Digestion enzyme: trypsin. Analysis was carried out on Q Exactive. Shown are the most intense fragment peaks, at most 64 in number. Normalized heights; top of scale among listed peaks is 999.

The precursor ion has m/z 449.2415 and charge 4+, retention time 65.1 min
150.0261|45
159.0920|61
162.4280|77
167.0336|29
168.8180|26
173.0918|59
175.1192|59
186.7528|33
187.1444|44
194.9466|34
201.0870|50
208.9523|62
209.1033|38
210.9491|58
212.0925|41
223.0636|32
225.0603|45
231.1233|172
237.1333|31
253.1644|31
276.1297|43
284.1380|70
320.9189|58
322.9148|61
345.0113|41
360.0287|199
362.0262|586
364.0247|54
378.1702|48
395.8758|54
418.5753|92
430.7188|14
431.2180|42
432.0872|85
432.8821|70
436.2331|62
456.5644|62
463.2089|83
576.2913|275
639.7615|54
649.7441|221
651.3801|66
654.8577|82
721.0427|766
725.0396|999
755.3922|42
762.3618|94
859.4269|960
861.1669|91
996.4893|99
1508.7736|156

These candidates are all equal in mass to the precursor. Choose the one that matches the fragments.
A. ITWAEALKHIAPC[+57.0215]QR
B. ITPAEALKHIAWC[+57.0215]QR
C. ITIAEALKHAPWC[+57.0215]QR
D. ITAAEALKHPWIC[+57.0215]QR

The answer is ITAAEALKHPWIC[+57.0215]QR, option D. Tally of matched b and y ions: 2 for A, 2 for B, 2 for C and 8 for D.

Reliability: very high
Peak annotations: 159.09 = imm W, 175.12 = y1, 187.14 = a2, 463.21 = y3, 576.29 = y4, 654.86 = y10++, 762.36 = y5, 859.43 = y6, 996.49 = y7, 1508.77 = y12